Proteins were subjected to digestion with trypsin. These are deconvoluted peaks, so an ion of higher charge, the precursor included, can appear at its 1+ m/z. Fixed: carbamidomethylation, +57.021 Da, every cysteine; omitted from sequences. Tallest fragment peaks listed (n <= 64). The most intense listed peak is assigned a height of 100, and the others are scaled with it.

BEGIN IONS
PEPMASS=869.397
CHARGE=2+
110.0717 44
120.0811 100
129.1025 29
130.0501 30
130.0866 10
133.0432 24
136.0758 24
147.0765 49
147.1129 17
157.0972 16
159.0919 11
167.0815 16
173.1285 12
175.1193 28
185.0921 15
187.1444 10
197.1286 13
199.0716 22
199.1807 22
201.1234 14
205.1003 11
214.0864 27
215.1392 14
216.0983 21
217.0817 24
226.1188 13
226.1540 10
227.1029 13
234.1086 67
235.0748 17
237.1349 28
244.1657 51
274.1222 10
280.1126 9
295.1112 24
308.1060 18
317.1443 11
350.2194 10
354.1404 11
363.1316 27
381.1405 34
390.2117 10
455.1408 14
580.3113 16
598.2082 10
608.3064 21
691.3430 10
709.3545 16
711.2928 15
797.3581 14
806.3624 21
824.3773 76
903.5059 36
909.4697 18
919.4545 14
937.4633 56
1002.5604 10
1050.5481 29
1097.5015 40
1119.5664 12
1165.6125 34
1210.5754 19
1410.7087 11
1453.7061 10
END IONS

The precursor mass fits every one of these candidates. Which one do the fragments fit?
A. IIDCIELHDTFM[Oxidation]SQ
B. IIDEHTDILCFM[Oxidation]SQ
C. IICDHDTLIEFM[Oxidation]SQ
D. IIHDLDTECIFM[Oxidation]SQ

IIDEHTDILCFM[Oxidation]SQ, listed as B. How many b and y ions match? 4 for A, 9 for B, 4 for C and 6 for D.

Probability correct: 99%
Labelled peaks: 110.07 [imm. H], 120.08 [imm. F], 130.05 [y1-NH3], 133.04 [imm. C(cam)], 147.08 [y1], 199.18 [a2], 216.10 [y2-H2O], 217.08 [y2-NH3], 234.11 [y2], 235.07 [M[Oxidation]S internal], 274.12 [LC internal], 280.11 [CF-CO internal], 295.11 [FM[Oxidation] internal], 308.11 [CF internal], 317.14 [y3-CH4SO], 354.14 [HTD internal], 363.13 [y3-H2O], 381.14 [y3], 455.14 [CFM[Oxidation] internal], 580.31 [a5], 608.31 [b5], 691.34 [b6-H2O], 709.35 [b6], 806.36 [b7-H2O], 824.38 [b7], 909.47 [a8], 919.45 [b8-H2O], 937.46 [b8], 1050.55 [b9], 1210.58 [b10]